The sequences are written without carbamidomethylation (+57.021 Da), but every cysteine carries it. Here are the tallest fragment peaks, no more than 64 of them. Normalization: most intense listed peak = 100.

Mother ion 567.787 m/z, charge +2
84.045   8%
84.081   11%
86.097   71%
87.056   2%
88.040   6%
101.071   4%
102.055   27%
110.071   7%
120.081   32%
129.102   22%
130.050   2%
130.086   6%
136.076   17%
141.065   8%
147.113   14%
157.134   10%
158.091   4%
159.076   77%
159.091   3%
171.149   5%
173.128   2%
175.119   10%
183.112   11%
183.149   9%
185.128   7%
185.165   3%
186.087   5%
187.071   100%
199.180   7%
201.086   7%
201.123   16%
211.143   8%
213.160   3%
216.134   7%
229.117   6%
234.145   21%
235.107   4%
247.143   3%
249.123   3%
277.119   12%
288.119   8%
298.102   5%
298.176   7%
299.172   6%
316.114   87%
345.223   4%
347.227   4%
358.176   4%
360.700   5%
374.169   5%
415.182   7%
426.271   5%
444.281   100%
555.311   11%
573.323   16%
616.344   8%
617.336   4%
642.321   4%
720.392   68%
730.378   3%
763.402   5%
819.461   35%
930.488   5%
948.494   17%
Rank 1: DAEVFEPLSK - confident, 99%
Modifications: none; Monoisotopic mass: 1133.5605 Da; Backbone bonds with an ion: 8 of 9; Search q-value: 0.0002; Order not shown by the fragments: D1-A2
Ions assigned:
84.045   8% immonium E-H2O
84.081   11% immonium K-NH3
86.097   71% immonium L/I
87.056   2% unassigned
88.040   6% a1
101.071   4% unassigned
102.055   27% immonium E
110.071   7% unassigned
120.081   32% immonium F
129.102   22% y1-H2O
130.050   2% unassigned
130.086   6% y1-NH3
136.076   17% unassigned
141.065   8% unassigned
147.113   14% y1
157.134   10% unassigned
158.091   4% unassigned
159.076   77% a2
159.091   3% unassigned
171.149   5% unassigned
173.128   2% int(LS-CO)
175.119   10% unassigned
183.112   11% int(LS-H2O)
183.149   9% int(PL-CO)
185.128   7% unassigned
185.165   3% unassigned
186.087   5% unassigned
187.071   100% b2
199.180   7% unassigned
201.086   7% int(AE)
201.123   16% int(LS)
211.143   8% int(PL)
213.160   3% unassigned
216.134   7% y2-H2O
229.117   6% int(EV)
234.145   21% y2
235.107   4% unassigned
247.143   3% int(VF)
249.123   3% int(FE-CO)
277.119   12% int(FE)
288.119   8% a3
298.102   5% b3-H2O
298.176   7% int(PLS)
299.172   6% unassigned
316.114   87% b3
345.223   4% unassigned
347.227   4% y3
358.176   4% unassigned
360.700   5% y6++
374.169   5% int(FEP)
415.182   7% b4
426.271   5% y4-H2O
444.281   100% y4
555.311   11% y5-H2O
573.323   16% y5
616.344   8% unassigned
617.336   4% unassigned
642.321   4% unassigned
720.392   68% y6
730.378   3% unassigned
763.402   5% unassigned
819.461   35% y7
930.488   5% y8-H2O
948.494   17% y8

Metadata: Enzymatic digestion was performed using trypsin.